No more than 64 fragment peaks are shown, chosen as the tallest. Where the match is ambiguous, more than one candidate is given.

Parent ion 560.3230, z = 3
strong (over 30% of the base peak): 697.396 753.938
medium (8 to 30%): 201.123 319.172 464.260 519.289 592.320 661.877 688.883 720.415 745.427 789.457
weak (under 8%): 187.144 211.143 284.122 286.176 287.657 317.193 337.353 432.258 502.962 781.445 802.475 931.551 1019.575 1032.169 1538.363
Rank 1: TALAFRWIKQFAAR (confidence 99%)
Chemical formula: C80H123N23O17; Mass error: +0.3 ppm; Bonds covered: 9 of 13; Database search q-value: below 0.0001; From protein: Small ribosomal subunit protein uS7 (rpsG, P59060); Position in protein: 97-110; Species: Chlorobaculum tepidum; Order not fixed by the main ion series: F5-R6, W7-I8, A12-R14
Identified fragments: b3 (286.176) | y3 (317.193) | y4 (464.260) | y12^3 (502.962) | y5 (592.320) | y10^2 (661.877) | y11-NH3^2 (688.883) | y11^2 (697.396) | y6 (720.415) | y12-NH3^2 (745.427) | y12^2 (753.938) | y13^2 (789.457) | y8 (1019.575)

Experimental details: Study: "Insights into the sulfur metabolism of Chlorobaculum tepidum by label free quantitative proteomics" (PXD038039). This one is from Chlorobaculum tepidum TLS. Proteins were proteolysed with trypsin. MS/MS fragmentation: HCD.